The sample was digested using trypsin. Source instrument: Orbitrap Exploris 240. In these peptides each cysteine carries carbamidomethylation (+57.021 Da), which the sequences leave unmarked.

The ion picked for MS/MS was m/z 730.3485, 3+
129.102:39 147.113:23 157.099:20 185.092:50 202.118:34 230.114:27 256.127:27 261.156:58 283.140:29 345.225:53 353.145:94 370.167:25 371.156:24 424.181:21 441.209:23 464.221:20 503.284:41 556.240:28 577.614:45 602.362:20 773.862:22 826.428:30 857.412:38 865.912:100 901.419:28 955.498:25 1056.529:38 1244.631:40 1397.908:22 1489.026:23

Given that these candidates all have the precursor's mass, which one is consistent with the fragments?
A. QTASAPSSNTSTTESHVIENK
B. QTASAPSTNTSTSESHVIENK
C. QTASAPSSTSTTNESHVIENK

Candidate A. Compare the matched b and y ions: 12 for A, 10 for B and 10 for C.

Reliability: confident, 99%
Identified fragments: 129.102 (y1-H2O), 147.113 (y1), 185.092 (int PS), 202.118 (a2), 230.114 (b2), 256.127 (int SAP), 261.156 (y2), 283.140 (b3-H2O), 370.167 (b4-H2O), 371.156 (b4-NH3), 441.209 (b5-H2O), 503.284 (y4), 602.362 (y5), 773.862 (y14++), 826.428 (y7), 857.412 (y16-NH3++), 865.912 (y16++), 901.419 (y17++), 955.498 (y8), 1056.529 (y9), 1244.631 (y11)